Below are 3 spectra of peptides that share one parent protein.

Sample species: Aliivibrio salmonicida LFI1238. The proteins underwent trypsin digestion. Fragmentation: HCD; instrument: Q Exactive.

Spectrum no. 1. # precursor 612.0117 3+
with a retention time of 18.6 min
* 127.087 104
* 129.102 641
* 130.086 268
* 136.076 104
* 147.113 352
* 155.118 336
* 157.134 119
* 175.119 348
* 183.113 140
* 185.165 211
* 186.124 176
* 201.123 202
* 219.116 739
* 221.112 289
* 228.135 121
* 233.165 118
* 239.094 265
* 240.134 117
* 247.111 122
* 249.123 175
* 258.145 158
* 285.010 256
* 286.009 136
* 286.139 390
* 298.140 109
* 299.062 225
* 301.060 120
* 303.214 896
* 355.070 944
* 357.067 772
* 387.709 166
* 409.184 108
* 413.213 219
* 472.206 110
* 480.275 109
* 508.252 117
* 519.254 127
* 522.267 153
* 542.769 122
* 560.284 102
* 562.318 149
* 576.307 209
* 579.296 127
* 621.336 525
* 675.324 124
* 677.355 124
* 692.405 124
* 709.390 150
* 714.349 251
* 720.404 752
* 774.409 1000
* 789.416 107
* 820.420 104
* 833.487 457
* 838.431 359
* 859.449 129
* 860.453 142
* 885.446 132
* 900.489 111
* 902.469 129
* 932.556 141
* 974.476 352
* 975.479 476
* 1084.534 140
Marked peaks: 774.41 (y7) | 303.21 (y2) | 720.40 (b7) | 621.34 (b6) | 833.49 (b8) | 175.12 (y1) | 185.17 (a2) | 576.31 (y5) | 387.71 (y7++) | 522.27 (b5) | 932.56 (b9) | 885.45 (y8-NH3) | 902.47 (y8) | 677.36 (y6) | 692.41 (a7) | 472.21 (PTGTD internal) | 409.18 (HGDV internal)
Possible sequences:
1) VIHGDVVLVQPTGTDKR (prob. 99%)

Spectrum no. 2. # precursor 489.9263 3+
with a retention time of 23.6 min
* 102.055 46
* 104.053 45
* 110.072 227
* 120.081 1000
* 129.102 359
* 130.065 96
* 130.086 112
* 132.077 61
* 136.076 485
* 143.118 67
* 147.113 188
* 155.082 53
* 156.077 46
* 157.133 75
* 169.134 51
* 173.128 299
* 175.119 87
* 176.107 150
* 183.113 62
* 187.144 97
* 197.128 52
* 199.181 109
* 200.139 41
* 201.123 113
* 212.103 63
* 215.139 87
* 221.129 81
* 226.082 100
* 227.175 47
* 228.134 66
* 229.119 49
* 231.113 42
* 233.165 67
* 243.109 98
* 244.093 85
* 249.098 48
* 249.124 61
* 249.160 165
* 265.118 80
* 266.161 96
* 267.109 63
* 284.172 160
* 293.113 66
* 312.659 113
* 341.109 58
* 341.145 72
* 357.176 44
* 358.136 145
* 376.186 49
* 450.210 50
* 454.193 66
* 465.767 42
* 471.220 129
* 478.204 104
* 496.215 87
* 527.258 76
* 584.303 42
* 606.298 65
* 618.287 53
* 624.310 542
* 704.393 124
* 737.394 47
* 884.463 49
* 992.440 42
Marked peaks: 120.08 (F immonium) | 624.31 (y5) | 129.10 (y1-H2O) | 110.07 (H immonium) | 147.11 (y1) | 284.17 (y2) | 358.14 (NQD internal) | 471.22 (b4) | 312.66 (y5++) | 130.09 (y1-NH3) | 478.20 (PNEH internal) | 266.16 (y2-H2O) | 527.26 (y4) | 341.15 (PNE internal) | 454.19 (b4-NH3) | 228.13 (b2) | 606.30 (y5-H2O) | 884.46 (y7) | 376.19 (DIF internal) | 737.39 (y6) | 102.06 (E immonium) | 357.18 (QDI internal) | 584.30 (b5) | 200.14 (a2)
Possible sequences:
1) INQDIFIPNEHK (prob. 99%)

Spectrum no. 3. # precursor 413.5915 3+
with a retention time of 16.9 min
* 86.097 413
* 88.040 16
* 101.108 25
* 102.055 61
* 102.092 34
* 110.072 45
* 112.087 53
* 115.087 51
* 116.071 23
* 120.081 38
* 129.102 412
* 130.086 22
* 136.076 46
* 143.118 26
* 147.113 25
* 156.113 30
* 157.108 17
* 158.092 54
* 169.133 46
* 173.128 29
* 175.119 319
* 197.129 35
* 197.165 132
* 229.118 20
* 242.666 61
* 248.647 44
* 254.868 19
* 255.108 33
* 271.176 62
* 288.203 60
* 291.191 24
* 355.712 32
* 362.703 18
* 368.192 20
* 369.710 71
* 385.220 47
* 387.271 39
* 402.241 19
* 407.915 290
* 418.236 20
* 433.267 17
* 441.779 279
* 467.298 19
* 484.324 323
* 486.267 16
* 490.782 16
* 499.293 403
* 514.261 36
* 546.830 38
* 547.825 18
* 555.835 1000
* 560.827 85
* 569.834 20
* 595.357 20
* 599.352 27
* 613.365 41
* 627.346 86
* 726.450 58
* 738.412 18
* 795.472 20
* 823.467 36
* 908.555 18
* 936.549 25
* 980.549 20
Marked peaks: 555.84 (y9++) | 86.10 (L/I immonium) | 499.29 (y8++) | 484.32 (y4) | 175.12 (y1) | 407.92 (precursor-NH3+++) | 441.78 (y7++) | 369.71 (b6-NH3++) | 271.18 (y2-NH3) | 242.67 (y4++) | 102.06 (E immonium) | 288.20 (y2) | 726.45 (y6) | 158.09 (y1-NH3) | 112.09 (R-NH3 immonium) | 385.22 (IDR internal) | 169.13 (PV-CO internal) | 248.65 (b4-NH3++) | 613.37 (y5) | 387.27 (y3) | 546.83 (y9-H2O++) | 514.26 (DRIE internal) | 197.13 (PV internal) | 101.11 (a1) | 229.12 (ID internal) | 980.55 (y8-NH3) | 418.24 (b7-NH3++) | 595.36 (y5-H2O) | 467.30 (y4-NH3) | 738.41 (b6-NH3) | 433.27 (y7-NH3++) | 157.11 (y1-H2O) | 88.04 (D immonium) | 490.78 (y8-NH3++)
Possible sequences:
1) KIDRIEPVIR (prob. 99%)

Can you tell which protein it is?
Ribonuclease R (rnr, B6EMP8).

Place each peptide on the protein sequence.
VIHGDVVLVQPTGTDKR (125-141), INQDIFIPNEHK (179-190), KIDRIEPVIR (450-459).

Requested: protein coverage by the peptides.
Coverage by residue: 39 of 833 (5%).